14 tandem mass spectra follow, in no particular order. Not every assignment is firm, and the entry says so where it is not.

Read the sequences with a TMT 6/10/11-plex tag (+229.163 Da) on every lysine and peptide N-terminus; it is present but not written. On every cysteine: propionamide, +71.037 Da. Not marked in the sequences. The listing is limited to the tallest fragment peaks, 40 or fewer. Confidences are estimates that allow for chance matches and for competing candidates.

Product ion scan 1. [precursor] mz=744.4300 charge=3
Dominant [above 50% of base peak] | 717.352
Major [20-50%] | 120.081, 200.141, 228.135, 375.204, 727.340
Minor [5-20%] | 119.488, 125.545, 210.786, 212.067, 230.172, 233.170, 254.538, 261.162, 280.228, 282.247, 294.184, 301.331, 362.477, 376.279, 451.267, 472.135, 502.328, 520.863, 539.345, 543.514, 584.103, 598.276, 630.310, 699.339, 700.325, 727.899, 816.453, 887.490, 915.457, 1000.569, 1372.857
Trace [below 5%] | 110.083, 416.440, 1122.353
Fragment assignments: nothing assigned
Top hit: no confident match

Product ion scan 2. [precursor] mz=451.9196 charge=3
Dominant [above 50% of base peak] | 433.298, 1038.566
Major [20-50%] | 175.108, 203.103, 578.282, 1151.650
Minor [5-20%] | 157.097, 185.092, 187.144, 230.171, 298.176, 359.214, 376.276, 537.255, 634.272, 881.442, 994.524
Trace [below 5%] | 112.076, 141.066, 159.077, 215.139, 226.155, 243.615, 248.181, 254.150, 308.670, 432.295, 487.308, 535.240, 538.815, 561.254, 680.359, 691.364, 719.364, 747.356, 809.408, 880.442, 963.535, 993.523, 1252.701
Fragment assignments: nothing assigned
Top hit: unidentified

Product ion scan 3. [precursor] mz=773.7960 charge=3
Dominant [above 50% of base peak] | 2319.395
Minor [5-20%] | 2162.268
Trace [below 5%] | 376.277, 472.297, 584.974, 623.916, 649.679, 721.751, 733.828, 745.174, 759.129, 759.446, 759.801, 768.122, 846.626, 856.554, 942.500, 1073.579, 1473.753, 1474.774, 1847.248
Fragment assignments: nothing assigned
Top hit: no reliable match

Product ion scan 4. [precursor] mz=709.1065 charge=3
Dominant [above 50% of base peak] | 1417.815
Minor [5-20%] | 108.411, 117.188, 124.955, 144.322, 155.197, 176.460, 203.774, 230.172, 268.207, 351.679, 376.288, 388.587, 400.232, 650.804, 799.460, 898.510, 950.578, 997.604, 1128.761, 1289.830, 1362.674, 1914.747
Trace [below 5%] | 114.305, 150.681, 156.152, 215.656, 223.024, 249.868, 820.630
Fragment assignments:
mz,ion
799.460,b5
898.510,b6
997.604,b7
230.172,cleaved tag
Top hit: QAQIEVVPSASALIIK
Confidence: about even
Next best: none in contention

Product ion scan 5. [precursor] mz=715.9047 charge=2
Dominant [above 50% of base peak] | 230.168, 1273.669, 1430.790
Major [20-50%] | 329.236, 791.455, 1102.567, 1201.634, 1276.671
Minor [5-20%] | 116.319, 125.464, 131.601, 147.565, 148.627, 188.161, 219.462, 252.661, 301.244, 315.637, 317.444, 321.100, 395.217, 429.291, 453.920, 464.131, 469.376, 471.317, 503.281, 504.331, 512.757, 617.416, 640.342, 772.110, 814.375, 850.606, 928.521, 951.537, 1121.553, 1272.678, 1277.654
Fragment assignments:
mz,ion
791.455,y4
928.521,y5
1102.567,y6
329.236,b1
503.281,b2
640.342,b3
301.244,a1
1430.790,parent
230.168,cleaved tag
Top hit: VCHQICK
Confidence: less likely
Next best: none in contention

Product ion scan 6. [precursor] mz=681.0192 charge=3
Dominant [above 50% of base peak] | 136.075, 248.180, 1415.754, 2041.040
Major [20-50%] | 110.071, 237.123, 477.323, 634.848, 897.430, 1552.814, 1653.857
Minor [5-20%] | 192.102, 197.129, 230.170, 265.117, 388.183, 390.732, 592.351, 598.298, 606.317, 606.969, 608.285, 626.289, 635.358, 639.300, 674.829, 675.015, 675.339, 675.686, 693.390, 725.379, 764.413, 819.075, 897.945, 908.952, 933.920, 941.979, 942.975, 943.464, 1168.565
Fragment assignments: nothing assigned
Top hit: not identified

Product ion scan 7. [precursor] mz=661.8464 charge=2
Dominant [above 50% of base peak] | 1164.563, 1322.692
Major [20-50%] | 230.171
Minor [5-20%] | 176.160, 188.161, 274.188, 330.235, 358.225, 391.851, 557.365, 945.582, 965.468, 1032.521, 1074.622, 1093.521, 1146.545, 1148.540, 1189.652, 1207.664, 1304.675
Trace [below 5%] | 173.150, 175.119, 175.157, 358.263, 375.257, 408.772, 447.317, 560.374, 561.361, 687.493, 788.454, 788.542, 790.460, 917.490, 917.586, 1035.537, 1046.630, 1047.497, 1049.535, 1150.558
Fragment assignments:
mz,ion
965.468,y6
945.582,b4
1074.622,b5
1189.652,b6
330.235,a1
687.493,a2
788.542,a3
917.586,a4
1046.630,a5
1322.692,parent
230.171,cleaved tag
Top hit: QKTEEDD
Confidence: more likely than not
Next best: none in contention

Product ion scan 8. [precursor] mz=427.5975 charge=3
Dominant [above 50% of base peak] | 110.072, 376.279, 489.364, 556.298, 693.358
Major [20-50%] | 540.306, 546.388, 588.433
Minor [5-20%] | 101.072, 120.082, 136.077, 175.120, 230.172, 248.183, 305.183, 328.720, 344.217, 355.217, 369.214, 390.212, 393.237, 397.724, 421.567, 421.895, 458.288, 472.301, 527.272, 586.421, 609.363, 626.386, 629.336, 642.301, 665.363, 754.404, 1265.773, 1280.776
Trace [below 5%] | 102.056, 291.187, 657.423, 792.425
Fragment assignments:
mz,ion
376.279,y1
489.364,y2
588.433,y3
344.217,b1
556.298,b3
693.358,b4
792.425,b5
665.363,a4
1280.776,parent
110.072,imm H
230.172,cleaved tag
Top hit: NPDHVLK
Confidence: more likely than not
Next best: none in contention

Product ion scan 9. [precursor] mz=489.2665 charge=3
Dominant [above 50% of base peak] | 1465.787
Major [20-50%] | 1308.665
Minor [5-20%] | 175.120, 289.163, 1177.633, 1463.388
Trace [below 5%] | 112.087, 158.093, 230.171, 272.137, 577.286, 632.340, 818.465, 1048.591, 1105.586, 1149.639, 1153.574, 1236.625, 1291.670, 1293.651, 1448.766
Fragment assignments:
mz,ion
175.120,y1
289.163,y2
1105.586,y7
577.286,b3
1048.591,b5
1177.633,b6
1291.670,b7
158.093,y1-17
272.137,y2-17
1149.639,a6
1465.787,parent
112.087,imm R-17
230.171,cleaved tag
Top hit: MESNKENR
Confidence: highly likely
Next best: none in contention
Molecular formula: C54[13C]8H106N16[15N]2O20S
Calculated monoisotopic mass: 1464.7761 Da
Protein match: Stathmin-4 (Stmn4, P63042)
Residues: 149-156
Residues the ladder does not order: E2-S3, N4-K5

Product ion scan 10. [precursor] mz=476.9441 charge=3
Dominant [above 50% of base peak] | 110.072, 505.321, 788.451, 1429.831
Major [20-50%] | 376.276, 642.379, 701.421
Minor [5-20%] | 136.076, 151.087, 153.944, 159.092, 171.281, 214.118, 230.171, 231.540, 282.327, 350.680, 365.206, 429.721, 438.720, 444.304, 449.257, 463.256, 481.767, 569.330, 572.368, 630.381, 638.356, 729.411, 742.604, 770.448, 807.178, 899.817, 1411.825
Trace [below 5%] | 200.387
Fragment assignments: nothing assigned
Top hit: no confident match

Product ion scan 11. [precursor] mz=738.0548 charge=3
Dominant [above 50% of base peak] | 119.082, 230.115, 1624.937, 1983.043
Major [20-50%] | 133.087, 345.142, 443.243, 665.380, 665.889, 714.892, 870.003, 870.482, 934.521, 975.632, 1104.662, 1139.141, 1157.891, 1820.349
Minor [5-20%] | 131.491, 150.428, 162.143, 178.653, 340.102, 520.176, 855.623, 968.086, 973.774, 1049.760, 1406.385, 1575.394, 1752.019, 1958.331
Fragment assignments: nothing assigned
Top hit: unassigned

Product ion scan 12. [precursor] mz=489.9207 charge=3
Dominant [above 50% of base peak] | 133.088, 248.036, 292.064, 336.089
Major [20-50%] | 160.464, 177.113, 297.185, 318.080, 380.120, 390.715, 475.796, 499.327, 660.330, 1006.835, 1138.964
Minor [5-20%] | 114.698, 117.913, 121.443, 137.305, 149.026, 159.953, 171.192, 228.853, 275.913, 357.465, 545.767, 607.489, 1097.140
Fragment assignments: nothing assigned
Top hit: unidentified

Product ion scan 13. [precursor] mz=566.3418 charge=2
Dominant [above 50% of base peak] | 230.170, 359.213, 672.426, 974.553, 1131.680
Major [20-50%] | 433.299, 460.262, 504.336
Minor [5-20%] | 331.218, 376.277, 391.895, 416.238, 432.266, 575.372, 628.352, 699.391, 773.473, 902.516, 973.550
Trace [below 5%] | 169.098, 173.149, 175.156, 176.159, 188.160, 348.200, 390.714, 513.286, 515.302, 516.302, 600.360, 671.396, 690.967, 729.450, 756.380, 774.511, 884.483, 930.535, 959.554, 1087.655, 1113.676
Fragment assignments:
mz,ion
376.277,y1
433.299,y2
504.336,y3
575.372,y4
672.426,y5
773.473,y6
359.213,b1
460.262,b2
628.352,b4
699.391,b5
331.218,a1
432.266,a2
600.360,a4
671.396,a5
1131.680,parent
169.098,internal PA
230.170,cleaved tag
Top hit: ETPAAGK
Confidence: highly likely
Next best: none in contention
Molecular formula: C44[13C]8H88N10[15N]2O15
Calculated monoisotopic mass: 1130.6701 Da
Protein match: Solute carrier family 12 member 2 (Slc12a2, P55012)
Residues: 110-116
Residues the ladder does not order: none

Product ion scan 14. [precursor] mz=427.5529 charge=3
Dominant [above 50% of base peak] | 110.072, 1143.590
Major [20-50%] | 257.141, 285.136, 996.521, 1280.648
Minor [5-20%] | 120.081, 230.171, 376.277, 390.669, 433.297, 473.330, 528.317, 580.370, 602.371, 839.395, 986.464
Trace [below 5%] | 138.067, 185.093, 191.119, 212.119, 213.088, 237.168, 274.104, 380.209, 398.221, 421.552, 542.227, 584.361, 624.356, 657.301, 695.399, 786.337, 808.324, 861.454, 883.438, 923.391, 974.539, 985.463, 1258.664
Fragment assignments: nothing assigned
Top hit: unassigned

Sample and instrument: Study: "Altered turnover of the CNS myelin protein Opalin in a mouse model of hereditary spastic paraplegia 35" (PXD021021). Sample origin: Mus musculus. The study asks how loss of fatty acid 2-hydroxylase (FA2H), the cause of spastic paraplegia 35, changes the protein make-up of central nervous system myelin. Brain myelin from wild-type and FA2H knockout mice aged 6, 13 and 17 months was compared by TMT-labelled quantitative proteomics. Protease: trypsin. Acquisition was done on LTQ Orbitrap Velos. Peaks come from MaxQuant's processed lists, in which most multiply charged fragments are given as 1+.